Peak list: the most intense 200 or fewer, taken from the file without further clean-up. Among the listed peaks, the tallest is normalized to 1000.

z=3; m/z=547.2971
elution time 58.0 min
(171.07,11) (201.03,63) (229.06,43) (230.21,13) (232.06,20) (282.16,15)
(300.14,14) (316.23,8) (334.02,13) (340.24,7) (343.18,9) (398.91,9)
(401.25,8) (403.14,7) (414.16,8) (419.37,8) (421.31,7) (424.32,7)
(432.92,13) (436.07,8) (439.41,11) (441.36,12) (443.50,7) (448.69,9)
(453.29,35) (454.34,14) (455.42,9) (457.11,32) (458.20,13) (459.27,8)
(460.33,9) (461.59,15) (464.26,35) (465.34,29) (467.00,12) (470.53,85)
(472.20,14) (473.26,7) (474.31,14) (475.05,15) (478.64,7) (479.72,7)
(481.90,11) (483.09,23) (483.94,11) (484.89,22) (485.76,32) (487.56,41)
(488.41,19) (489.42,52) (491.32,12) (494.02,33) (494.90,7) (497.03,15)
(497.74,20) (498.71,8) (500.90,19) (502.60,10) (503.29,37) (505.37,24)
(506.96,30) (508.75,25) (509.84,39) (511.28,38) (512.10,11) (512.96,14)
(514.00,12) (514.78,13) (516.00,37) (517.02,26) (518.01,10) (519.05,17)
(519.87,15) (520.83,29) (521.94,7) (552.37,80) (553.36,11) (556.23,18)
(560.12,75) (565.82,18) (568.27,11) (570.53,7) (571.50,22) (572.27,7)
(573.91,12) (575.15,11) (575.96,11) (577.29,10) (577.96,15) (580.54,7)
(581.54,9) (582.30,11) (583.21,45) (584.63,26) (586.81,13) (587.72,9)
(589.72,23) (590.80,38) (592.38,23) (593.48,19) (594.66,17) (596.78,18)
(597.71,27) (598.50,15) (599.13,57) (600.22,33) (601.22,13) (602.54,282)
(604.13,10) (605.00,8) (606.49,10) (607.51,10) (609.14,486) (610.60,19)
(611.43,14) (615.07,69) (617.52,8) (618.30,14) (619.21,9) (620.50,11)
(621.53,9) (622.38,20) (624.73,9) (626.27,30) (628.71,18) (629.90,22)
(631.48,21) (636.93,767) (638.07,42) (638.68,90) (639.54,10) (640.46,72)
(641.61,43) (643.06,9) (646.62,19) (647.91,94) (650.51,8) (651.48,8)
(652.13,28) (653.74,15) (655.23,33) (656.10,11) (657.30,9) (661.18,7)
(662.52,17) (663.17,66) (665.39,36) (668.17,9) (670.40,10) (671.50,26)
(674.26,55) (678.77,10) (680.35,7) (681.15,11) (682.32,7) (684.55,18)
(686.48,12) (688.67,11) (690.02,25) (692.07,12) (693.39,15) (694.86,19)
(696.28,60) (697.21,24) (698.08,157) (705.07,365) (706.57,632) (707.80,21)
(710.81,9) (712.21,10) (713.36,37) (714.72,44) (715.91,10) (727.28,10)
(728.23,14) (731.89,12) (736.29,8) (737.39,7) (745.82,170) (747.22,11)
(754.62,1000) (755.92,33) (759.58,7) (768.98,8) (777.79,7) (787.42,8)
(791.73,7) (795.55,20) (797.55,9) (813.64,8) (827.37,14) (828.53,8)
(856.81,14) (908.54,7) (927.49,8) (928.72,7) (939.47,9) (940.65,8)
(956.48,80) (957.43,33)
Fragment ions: 754.62 = b13^2 | 706.57 = y12^2 | 705.07 = b12^2 | 745.82 = b13-H2O^2 or b13-NH3^2 | 470.53 = b12^3 or b8-NH3^2 | 956.48 = b8 | 229.06 = b2 | 713.36 = b6 | 957.43 = b8 isotope | 520.83 = y9^2
Peptide: DLSQRINEKPQVVN
Confidence in the match: 99%
Mods: none
Elemental formula: C69H118N22O24
Calculated mass: 1638.8689 Da
Precursor error: +0.3 ppm
Bonds covered: 6 of 13
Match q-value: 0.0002
Residues whose order the peaks leave open: D1-L2, S3-R5, N7-E8, K9-V12

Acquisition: Species sampled: Schizosaccharomyces pombe OY26. Conditions of this sample: strain: oy26; material: whole cell lysate; extract: in-gel digest with AspN. The sample was digested using Asp-N. Fragment spectra were generated by CID and measured on LTQ Orbitrap Elite. Fragment masses are of low resolution, good to about 0.5 m/z.